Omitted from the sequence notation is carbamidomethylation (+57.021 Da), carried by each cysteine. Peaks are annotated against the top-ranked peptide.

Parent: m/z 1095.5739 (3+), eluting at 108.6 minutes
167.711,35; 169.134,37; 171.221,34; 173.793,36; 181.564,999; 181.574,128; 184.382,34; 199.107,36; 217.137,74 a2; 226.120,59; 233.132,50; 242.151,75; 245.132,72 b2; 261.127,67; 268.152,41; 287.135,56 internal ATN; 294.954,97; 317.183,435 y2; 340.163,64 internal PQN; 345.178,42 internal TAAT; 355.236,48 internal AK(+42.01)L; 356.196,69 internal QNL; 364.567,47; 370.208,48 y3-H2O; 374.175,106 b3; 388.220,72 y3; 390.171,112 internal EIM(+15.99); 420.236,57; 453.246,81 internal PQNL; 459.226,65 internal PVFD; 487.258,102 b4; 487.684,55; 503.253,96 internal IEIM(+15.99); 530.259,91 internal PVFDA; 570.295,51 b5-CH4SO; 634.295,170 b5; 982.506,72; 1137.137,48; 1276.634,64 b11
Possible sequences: {"MIEIM(+15.99)LPVFDAPQNLVEQAK(+42.01)LTAATNAK(+42.01)Q": 0.25, "M(+15.99)IEIMLPVFDAPQNLVEQAK(+42.01)LTAATNAK(+42.01)Q": 0.10}

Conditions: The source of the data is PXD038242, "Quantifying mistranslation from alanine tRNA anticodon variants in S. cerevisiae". Sample source (organism): Saccharomyces cerevisiae. The sample: material: cells; medium: medium lacking leucine and uracil. The peptides come from proteins digested with trypsin. Recorded with HCD fragmentation (instrument: Orbitrap Eclipse).